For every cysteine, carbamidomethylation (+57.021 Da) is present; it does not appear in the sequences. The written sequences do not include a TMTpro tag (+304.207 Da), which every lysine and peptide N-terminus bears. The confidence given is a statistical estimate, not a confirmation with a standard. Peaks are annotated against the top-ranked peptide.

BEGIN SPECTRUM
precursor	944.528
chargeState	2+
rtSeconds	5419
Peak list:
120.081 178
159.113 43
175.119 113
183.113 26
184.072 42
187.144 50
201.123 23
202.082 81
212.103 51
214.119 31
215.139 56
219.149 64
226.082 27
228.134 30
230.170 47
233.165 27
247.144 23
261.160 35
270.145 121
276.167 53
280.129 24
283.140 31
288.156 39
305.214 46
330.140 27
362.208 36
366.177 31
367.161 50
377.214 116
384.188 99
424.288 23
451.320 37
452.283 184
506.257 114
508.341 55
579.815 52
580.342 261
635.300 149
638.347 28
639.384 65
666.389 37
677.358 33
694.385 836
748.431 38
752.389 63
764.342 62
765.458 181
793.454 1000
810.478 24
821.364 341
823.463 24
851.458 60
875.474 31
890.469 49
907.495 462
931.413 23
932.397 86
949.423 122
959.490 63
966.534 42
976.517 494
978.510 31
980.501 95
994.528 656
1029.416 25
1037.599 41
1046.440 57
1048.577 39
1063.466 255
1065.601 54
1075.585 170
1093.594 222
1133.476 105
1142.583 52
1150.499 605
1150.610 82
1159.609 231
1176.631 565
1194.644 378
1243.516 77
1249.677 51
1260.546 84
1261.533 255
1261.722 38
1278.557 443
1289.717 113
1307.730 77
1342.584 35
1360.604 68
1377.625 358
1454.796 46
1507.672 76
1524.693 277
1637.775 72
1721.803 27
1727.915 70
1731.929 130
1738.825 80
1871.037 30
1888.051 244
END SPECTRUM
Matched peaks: 451.320 = y1; 508.341 = y2; 639.384 = y3; 1037.599 = y7; 638.347 = b3; 752.389 = b4; 851.458 = b5; 980.501 = b6; 1093.594 = b7; 1150.610 = b8; 1249.677 = b9; 1075.585 = b7-H2O; 823.463 = a5; 1888.051 = p; 120.081 = immonium F; 305.214 = cleaved tag
Suggested sequence: GFENVELGVMGK, medium, 75% / FGENVELGVMGK, very low, 15%
Two adjacent residues could be the other way round.
Probable second peptide in the scan: FQNVNSVTLFVQSNQGEEETTR, 3+, precursor 944.48. Ions: 175.119 = y1; 276.167 = y2; 377.214 = y3; 506.257 = y4; 580.342 = b2; 635.300 = y5; 694.385 = b3; 764.342 = y6; 793.454 = b4; 821.364 = y7; 907.495 = b5; 949.423 = y8; 994.528 = b6; 1063.466 = y9; 1150.499 = y10; 1194.644 = b8; 1278.557 = y11; 1307.730 = b9; 1377.625 = y12; 1454.796 = b10; 1524.693 = y13; 1637.775 = y14; 1738.825 = y15

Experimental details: The sample is from Rattus norvegicus. Proteins were digested with trypsin. What were the spectra measured on? Q Exactive HF.